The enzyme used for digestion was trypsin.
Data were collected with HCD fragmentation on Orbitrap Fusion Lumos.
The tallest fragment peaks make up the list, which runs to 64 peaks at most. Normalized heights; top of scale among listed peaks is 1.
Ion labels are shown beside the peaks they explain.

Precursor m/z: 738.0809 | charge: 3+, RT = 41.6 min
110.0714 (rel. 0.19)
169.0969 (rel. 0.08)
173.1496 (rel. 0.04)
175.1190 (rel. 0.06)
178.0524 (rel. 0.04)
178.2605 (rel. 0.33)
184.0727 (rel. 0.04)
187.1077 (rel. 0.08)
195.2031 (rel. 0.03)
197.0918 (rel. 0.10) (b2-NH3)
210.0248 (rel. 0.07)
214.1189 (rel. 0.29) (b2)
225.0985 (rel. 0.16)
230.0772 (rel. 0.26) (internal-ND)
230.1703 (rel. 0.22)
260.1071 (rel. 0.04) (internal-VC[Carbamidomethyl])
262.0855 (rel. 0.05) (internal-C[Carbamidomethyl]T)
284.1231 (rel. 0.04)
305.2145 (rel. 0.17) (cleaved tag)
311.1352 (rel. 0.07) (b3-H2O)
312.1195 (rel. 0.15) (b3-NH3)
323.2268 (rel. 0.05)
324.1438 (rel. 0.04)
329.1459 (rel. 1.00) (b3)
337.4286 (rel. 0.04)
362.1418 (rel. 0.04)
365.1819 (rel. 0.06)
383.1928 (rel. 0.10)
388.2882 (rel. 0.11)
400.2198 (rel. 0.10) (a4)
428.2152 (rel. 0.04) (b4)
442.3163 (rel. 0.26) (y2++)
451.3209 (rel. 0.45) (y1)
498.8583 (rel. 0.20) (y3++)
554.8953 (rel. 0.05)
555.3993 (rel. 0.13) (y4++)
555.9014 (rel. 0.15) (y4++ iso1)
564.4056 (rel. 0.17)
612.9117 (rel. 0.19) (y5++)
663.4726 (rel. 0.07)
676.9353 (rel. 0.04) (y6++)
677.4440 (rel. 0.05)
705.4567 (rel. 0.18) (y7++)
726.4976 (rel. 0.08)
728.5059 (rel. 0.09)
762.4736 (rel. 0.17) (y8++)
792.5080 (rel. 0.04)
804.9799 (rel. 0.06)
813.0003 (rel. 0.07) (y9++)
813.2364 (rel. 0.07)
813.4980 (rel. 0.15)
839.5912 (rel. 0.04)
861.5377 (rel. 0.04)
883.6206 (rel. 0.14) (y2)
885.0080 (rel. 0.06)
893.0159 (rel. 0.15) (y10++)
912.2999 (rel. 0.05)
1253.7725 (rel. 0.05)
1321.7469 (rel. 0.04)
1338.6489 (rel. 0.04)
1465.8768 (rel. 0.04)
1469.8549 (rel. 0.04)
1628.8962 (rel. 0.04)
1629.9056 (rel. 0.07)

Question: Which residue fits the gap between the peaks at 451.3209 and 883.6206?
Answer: A difference of 432.2997 is observed; it matches lysine (K) with a TMTpro tag, residue mass 432.3021.

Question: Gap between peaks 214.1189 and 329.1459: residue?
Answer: Delta = 115.0270; match: aspartate (D) (residue mass 115.0269).

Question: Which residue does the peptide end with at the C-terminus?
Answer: It is lysine (K).

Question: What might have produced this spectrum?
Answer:
1. VNDVC[Carbamidomethyl]TNGQDLIK[TMTpro]K[TMTpro]	0.99

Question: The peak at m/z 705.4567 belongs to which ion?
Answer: That's y7++ at m/z 705.4567, in other words the last 7 residues (GQDLIKK), charge 2+.

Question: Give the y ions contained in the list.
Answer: y1, y2, y3, y4, y5, y6, y7, y8, y9 and y10.